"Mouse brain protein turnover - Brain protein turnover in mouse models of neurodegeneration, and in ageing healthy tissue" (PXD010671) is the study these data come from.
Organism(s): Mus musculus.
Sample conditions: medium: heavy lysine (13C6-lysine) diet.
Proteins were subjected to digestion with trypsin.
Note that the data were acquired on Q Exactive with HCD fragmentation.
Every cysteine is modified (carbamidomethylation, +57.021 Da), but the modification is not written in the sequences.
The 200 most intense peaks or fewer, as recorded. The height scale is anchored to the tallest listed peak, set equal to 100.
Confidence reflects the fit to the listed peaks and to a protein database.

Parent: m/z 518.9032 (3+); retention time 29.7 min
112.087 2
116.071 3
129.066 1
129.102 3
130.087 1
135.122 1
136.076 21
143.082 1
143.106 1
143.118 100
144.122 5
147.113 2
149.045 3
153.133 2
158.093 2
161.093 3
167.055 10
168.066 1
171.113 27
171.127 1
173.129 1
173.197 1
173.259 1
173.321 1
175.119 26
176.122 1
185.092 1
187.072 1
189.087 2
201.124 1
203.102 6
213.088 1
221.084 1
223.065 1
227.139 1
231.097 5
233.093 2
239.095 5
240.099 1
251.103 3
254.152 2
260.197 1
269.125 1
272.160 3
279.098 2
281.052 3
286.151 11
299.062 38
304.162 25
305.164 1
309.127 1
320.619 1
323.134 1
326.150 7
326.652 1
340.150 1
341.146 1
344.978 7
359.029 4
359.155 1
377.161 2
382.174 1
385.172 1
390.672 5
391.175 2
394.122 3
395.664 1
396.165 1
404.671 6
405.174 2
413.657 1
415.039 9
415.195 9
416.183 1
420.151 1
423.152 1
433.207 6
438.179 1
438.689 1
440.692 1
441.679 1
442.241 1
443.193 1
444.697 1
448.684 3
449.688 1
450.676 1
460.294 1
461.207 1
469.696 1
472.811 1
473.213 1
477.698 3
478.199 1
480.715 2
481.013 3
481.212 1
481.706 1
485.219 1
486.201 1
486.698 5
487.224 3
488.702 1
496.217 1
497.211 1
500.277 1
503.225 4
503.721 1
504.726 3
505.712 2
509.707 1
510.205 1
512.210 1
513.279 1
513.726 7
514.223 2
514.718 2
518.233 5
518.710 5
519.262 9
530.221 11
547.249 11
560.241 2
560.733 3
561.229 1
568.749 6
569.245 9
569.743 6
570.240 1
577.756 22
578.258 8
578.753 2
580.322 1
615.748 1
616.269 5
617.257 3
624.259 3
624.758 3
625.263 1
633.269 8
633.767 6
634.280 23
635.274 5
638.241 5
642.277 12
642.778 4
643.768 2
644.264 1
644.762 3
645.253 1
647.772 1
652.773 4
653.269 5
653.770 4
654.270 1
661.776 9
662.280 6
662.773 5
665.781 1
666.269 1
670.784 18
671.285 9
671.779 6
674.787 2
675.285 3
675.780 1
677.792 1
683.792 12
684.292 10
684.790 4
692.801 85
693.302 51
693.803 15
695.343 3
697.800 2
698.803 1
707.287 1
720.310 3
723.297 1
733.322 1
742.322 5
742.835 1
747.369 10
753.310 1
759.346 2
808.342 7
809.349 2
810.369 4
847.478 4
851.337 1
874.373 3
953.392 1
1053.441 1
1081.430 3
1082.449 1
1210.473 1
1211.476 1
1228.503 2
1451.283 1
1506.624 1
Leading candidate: AVTEQGAELSNEER and a sodium ion in place of a proton (+21.982 Da), position not fixed by the fragments
Confidence in the match: 0.90
Source protein: 14-3-3 protein theta (Ywhaq, P68254); Taxon: Mus musculus
Fragment ions: 143.118 is a2, 692.801 is y12²⁺, 693.302 is y12²⁺ M+1, 171.113 is b2, 175.119 is y1, 304.162 is y2, 634.280 is y5, 577.756 is y10²⁺, 693.803 is y12²⁺ M+2, 683.792 is y12-H2O²⁺, 642.277 is y11²⁺, 530.221 is y4-NH3, 547.249 is y4, 286.151 is y2-H2O, 747.369 is y6, 684.292 is y12-H2O²⁺ M+1, 415.195 is y3-H2O, 569.245 is y10-NH3²⁺, 578.258 is y10²⁺ M+1, 633.269 is y11-H2O²⁺, 808.342 is b8, 513.726 is y9²⁺, 633.767 is y11-H2O²⁺ M+1, 433.207 is y3, 568.749 is y10-H2O²⁺, 203.102 is internal TE-CO, 569.743 is y10-NH3²⁺ M+1, 231.097 is internal TE, 616.269 is y5-H2O, 144.122 is a2 M+1, 684.790 is y12-H2O²⁺ M+2, 642.778 is y11²⁺ M+1, 504.726 is y9-H2O²⁺, 617.257 is y5-NH3, 272.160 is b3, 112.087 is immonium R-NH3, 514.223 is y9²⁺ M+1, 809.349 is b8 M+1, 158.093 is y1-NH3, 254.152 is b3-H2O, 213.088 is internal TE-H2O, 201.124 is internal VT, 570.240 is y10-NH3²⁺ M+2, 341.146 is internal TEQ-H2O, 733.322 is y13-H2O²⁺, 305.164 is y2 M+1, 440.692 is y7-H2O²⁺, 359.155 is internal TEQ, 173.129 is internal VT-CO, 309.127 is y5-NH3²⁺, 485.219 is y8²⁺, 176.122 is y1 M+1, 416.183 is y3-NH3, 129.066 is internal GA